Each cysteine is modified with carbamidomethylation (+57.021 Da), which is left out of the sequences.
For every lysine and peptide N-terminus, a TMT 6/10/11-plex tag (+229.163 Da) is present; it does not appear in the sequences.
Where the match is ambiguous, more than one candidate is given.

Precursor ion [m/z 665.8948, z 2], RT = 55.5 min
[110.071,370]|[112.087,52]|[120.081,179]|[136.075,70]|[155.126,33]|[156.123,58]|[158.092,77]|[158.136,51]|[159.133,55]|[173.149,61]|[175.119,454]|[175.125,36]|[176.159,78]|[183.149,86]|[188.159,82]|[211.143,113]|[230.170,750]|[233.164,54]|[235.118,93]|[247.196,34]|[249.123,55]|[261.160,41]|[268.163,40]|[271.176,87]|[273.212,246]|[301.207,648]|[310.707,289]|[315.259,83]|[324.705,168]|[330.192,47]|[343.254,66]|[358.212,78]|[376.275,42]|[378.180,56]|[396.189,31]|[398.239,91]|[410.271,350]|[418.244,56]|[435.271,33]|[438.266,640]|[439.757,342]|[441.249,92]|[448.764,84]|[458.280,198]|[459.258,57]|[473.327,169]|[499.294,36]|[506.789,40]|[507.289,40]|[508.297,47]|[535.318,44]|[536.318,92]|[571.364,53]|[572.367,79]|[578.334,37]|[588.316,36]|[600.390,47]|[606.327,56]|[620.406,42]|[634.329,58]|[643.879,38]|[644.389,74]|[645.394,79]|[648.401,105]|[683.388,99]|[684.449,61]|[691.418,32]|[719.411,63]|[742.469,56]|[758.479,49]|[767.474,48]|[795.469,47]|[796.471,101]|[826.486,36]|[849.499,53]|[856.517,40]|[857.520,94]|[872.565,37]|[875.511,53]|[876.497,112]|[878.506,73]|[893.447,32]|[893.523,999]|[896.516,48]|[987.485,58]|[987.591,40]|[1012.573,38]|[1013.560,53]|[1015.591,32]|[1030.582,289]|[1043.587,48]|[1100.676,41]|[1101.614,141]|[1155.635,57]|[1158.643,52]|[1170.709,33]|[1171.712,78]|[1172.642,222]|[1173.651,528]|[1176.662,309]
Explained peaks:
175.119  y1
435.271  y3
536.318  y4
683.388  y5
796.471  y6
893.523  y7
1030.582  y8
301.207  b1
438.266  b2
535.318  b3
648.401  b4
324.705  b4++
795.469  b5
398.239  b5++
896.516  b6
448.764  b6++
1043.587  b7
158.092  y1-NH3
271.176  y2-NH3
418.244  y3-NH3
875.511  y7-H2O
876.497  y7-NH3
1012.573  y8-H2O
1013.560  y8-NH3
506.789  y8-H2O++
878.506  b6-H2O
439.757  b6-H2O++
273.212  a1
410.271  a2
620.406  a4
767.474  a5
1015.591  a7
183.149  PL-CO internal
211.143  PL internal
233.164  LF-CO internal
235.118  HP internal
249.123  FT internal
261.160  LF internal
358.212  PLF internal
378.180  FTF-H2O internal
396.189  FTF internal
459.258  PLFT internal
606.327  PLFTF internal
719.411  PLFTFL internal
110.071  immonium H
112.087  immonium R-NH3
120.081  immonium F
230.170  tag ion
507.289  y8-H2O++ isotope
Possible peptides:
- AHPLFTFLR, confident
Monoisotopic mass: 1329.7760 Da

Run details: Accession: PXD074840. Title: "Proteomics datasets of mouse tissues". The material is from Mus musculus. Sample details: strain: C57BL/6N; sex: male and female mixed in TMT set. The digesting enzyme was trypsin. The spectra come from Orbitrap Exploris 240, and fragmentation was by HCD.